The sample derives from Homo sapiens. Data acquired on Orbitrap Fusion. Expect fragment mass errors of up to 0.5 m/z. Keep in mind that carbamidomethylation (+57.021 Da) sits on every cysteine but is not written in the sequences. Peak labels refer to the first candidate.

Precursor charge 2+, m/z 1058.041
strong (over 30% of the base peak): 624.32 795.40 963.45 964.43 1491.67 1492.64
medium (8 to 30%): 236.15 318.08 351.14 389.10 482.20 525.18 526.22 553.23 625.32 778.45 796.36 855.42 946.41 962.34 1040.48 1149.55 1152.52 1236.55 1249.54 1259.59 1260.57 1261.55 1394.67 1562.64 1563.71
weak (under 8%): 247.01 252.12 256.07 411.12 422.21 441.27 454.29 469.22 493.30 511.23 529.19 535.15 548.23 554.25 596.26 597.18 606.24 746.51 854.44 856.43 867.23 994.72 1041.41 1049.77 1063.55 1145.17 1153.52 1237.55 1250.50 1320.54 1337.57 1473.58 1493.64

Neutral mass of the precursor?
Mass (neutral) 2114.067 Da, computed as (m/z − 1.00728) × 2.

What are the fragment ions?
y_4 469.22, y_5 +G 526.22, y_6 +A 597.18, y_8 +PT 795.40, y_10 +PA 963.45, y_12 +SV 1149.55, y_13 +S 1236.55, y_14 +T 1337.57, y_15 +G 1394.67, y_16 +P 1491.67, y_16++ 746.51, y_17 +A 1562.64, b_2 +VK[+8.0142] 236.15, b_3 +D 351.14, b_4 +M 482.20, b_5 +A 553.23, b_6 +A 624.32, b_8 +PG 778.45, b_12 1152.52, b_13 +P 1249.54, y_10-NH3 946.41, b_5-H2O 535.15, b_6-H2O 606.24, a_4 454.29, a_5 525.18, a_6 596.26, b_5 13C 554.25, b_6 13C 625.32, y_8 13C 796.36, y_10 13C 964.43, b_12 13C 1153.52, y_13 13C 1237.55, b_13 13C 1250.50, y_16 13C 1492.64, y_17 13C 1563.71

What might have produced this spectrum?
VK[+8.0142]DMAAPGTSSVPAPTAGNAEK[+8.0142] (prob. 0.99)